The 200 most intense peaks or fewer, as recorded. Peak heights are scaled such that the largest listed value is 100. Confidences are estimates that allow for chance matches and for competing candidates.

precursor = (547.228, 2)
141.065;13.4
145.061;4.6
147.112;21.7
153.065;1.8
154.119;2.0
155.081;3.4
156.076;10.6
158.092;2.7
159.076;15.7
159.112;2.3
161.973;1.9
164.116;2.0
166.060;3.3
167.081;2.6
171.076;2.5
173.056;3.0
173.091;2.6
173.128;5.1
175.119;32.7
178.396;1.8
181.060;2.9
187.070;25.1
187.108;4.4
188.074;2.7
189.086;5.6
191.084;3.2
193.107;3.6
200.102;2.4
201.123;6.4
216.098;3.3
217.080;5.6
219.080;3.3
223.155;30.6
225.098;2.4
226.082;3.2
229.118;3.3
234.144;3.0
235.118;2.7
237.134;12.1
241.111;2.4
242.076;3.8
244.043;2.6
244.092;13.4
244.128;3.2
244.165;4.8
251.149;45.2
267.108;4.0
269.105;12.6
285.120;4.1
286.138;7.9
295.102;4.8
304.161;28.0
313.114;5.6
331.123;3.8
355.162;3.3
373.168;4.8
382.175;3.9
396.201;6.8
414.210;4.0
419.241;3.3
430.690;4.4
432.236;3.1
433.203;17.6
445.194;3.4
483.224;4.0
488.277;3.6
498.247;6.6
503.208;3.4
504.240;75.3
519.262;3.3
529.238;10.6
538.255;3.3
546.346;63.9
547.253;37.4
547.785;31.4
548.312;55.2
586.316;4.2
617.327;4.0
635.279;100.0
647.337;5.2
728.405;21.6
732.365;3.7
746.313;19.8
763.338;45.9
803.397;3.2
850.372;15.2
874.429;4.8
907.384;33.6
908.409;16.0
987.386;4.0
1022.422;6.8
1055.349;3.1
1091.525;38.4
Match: ADGSQMAEER
Match confidence: probable
Other candidates: none
Molecular formula: C41H68N14O19S
Calculated mass: 1092.4506 Da
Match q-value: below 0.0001
Source protein: N-alpha-acetyltransferase 35, NatC auxiliary subunit (NAA35, Q5VZE5)
Residues: 540-549
Precursor neutral mass: 1092.441 Da
Fragment matches: y1 = 175.119 | y2 = 304.161 | y3 = 433.203 | y4 = 504.240 | y5 = 635.279 | y6 = 763.338 | y6²⁺ = 382.175 | y7 = 850.372 | y8 = 907.384 | y9 = 1022.422 | b2 = 187.070 | b3 = 244.092 | b4 = 331.123 | y1-NH3 = 158.092 | y6-NH3 = 746.313 | y6-H2O²⁺ = 373.168 | y8-H2O²⁺ = 445.194 | b3-H2O = 226.082 | b4-H2O = 313.114 | a2 = 159.076 | a3 = 216.098 | internal-GS = 145.061 | internal-DG = 173.056 | b2+i = 188.074

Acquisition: Organism of origin: Homo sapiens. HCT116 cells, doxorubicin 1 µM and biotin 50 µM for 24 h, RIPA lysis, streptavidin bead enrichment of biotinylated proteins, on-bead trypsin digestion, label-free LC-MS/MS on Q Exactive (HCD). Conditions of this sample: strain: HCT116; material: cells; treatment: doxorubicin and biotin; dose: doxorubicin 1 µM; biotin 50 µM; time: 24 h; medium: McCoy's 5A with dialyzed FBS; extract: streptavidin enrichment of biotinylated proteins. The digest was prepared with trypsin. The experiment used Q Exactive as its mass spectrometer. Charge deconvolution was applied to those fragments whose charge was readable.